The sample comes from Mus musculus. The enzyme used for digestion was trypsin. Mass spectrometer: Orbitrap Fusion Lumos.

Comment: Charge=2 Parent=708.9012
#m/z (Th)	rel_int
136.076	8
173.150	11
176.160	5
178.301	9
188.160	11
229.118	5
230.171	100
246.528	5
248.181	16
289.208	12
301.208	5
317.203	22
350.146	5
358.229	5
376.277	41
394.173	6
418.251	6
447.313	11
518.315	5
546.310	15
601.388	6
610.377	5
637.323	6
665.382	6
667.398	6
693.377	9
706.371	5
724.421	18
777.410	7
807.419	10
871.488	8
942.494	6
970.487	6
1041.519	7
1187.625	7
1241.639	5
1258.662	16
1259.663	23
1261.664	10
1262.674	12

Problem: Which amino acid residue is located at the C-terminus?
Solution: K = lysine.

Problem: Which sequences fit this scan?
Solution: (tmt)-M(ox)IM(ox)LGYAK(tmt)
Est. probability: 0.90

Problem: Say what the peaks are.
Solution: imm Y (136.076), whole tag (230.171), y1 (376.277), y2 (447.313), y3 (610.377), b3 (637.323), y4 (667.398), b5 (807.419), a6 (942.494), b6 (970.487), b7 (1041.519)

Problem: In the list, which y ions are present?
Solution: y1, y2, y3 and y4.

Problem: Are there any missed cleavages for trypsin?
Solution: There are none.

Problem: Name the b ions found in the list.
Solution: b3, b5, b6 and b7.

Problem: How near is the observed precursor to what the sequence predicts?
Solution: The calculated m/z comes out at 708.9034, for an error of -3.1 ppm.